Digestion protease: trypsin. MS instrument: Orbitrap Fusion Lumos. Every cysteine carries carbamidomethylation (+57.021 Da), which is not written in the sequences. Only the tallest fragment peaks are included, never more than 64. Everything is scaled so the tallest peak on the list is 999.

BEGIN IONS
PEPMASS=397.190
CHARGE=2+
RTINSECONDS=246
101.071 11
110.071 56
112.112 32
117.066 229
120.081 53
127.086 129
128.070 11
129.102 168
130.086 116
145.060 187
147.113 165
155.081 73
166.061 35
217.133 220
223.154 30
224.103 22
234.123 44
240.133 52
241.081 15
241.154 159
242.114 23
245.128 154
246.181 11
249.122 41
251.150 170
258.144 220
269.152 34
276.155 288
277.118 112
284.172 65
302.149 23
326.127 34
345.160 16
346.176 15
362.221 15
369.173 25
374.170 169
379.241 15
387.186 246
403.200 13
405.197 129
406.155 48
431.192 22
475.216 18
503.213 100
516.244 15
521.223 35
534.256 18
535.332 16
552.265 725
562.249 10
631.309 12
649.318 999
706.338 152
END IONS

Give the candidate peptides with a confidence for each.
SGPFEEK, probability 0.99

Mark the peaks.
117.066 -> a2+, 120.081 -> imm F, 127.086 -> internal-GP-CO, 129.102 -> y1-H2O+, 130.086 -> y1-NH3+, 145.060 -> b2+, 147.113 -> y1+, 155.081 -> internal-GP, 217.133 -> internal-PF-CO, 224.103 -> b3-H2O+, 242.114 -> b3+, 245.128 -> internal-PF, 249.122 -> internal-FE-CO, 258.144 -> y2-H2O+, 276.155 -> y2+, 277.118 -> internal-FE, 302.149 -> internal-GPF, 345.160 -> y6-NH3++, 374.170 -> internal-PFE, 387.186 -> y3-H2O+, 405.197 -> y3+, 431.192 -> internal-GPFE, 503.213 -> internal-PFEE, 534.256 -> y4-H2O+, 552.265 -> y4+, 631.309 -> y5-H2O+, 649.318 -> y5+, 706.338 -> y6+